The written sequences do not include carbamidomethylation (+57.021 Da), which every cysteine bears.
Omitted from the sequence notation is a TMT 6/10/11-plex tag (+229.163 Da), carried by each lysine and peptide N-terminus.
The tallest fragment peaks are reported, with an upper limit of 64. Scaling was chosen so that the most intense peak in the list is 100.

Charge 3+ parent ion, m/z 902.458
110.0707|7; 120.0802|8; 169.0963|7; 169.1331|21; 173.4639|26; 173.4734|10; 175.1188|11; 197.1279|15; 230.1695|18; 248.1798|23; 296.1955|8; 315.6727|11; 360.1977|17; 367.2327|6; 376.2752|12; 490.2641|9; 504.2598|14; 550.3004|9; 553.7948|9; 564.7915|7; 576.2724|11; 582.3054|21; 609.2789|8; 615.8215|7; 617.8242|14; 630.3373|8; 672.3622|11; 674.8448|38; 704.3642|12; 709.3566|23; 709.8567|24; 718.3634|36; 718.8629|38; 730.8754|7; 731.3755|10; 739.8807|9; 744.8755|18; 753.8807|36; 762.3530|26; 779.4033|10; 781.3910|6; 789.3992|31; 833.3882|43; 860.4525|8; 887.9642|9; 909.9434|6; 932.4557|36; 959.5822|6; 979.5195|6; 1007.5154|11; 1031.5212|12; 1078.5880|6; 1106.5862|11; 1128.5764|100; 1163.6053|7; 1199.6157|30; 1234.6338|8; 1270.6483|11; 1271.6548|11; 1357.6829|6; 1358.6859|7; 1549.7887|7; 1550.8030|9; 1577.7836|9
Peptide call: REDVMFVGANSAAPVVAWTDNAR
Certainty: 99%
Modified residues: only the fixed ones
Formula: C115[13C]4H186N33[15N]O36S
Calculated monoisotopic mass: 2704.3594 Da
Matched intensity: 81%
Backbone bonds with an ion: 17 of 22
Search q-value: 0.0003
Protein's organism: Chaetomium thermophilum
Precursor neutral mass: 2704.352 Da
Residues whose order the peaks leave open: R1-D3, V4-M5, T19-D20, N21-A22
Interpreted peaks:
120.08 → F immonium
169.10 → int. AP
169.13 → int. PV-CO
175.12 → y1+
197.13 → int. PV
230.17 → cleaved tag
296.20 → int. PVV
315.67 → b3++
360.20 → y3+
367.23 → int. APVV
504.26 → b6++
553.79 → b7++
564.79 → y10++
576.27 → y5+
582.31 → b8++
617.82 → b9++
630.34 → b3+
674.84 → b10++
709.36 → b11-H2O++
709.86 → b11-H2O++ iso1
718.36 → b11++
718.86 → b11++ iso1
744.88 → b12-H2O++
753.88 → b12++
762.35 → y6+
789.40 → b13++
833.39 → y7+
860.45 → b5+
932.46 → y8+
979.52 → a6+
1007.52 → b6+
1031.52 → y9+
1078.59 → a7+
1106.59 → b7+
1128.58 → y10+
1163.61 → b8+
1199.62 → y11+
1234.63 → b9+
1270.65 → y12+
1271.65 → y12+ iso1
1357.68 → y13+
1358.69 → y13+ iso1
1549.79 → a13+
1550.80 → a13+ iso1
1577.78 → b13+

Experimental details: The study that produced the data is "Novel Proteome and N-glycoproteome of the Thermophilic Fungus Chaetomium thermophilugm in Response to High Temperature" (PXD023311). Sampled organism(s): Thermochaetoides thermophila. Sample details: strain: CGMCC 3.17990; material: mycelium; medium: CCM medium; time: 3 days growth; temperature: 30, 50 and 55 °C mixed in one TMT set; fraction: 6. The digestion used trypsin. The instrument was Q Exactive Plus, and the fragmentation method was HCD.